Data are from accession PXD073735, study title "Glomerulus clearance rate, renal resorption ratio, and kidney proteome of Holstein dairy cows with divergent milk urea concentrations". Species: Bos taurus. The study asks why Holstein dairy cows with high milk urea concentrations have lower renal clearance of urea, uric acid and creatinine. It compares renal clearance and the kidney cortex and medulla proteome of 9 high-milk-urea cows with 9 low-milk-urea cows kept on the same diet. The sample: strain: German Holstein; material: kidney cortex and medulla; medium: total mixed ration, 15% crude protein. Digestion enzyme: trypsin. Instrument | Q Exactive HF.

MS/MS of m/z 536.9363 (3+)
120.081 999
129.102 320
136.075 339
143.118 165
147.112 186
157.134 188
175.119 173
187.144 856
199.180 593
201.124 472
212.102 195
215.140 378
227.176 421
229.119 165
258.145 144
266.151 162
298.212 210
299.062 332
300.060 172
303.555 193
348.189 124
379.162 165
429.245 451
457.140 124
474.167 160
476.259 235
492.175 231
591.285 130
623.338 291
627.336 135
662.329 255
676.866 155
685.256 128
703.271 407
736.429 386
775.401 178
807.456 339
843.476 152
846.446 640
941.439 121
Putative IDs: {"QM[+15.9949]TDPNVALSFLEK": 0.90}
Molecular formula: C70H113N17O24S
Monoisotopic mass: 1607.7865 Da
Precursor error: +0.3 ppm
Intensity explained: 34%
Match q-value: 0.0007
Labelled peaks:
| m/z | ion |
|---|---|
| 120.081 | imm. F |
| 129.102 | y1-H2O |
| 147.112 | y1 |
| 212.102 | b2-CH4SO |
| 258.145 | y2-H2O |
| 348.189 | LSF internal |
| 474.167 | b4-H2O |
| 492.175 | b4 |
| 623.338 | y5 |
| 685.256 | b6-H2O |
| 703.271 | b6 |
| 736.429 | y6 |
| 807.456 | y7 |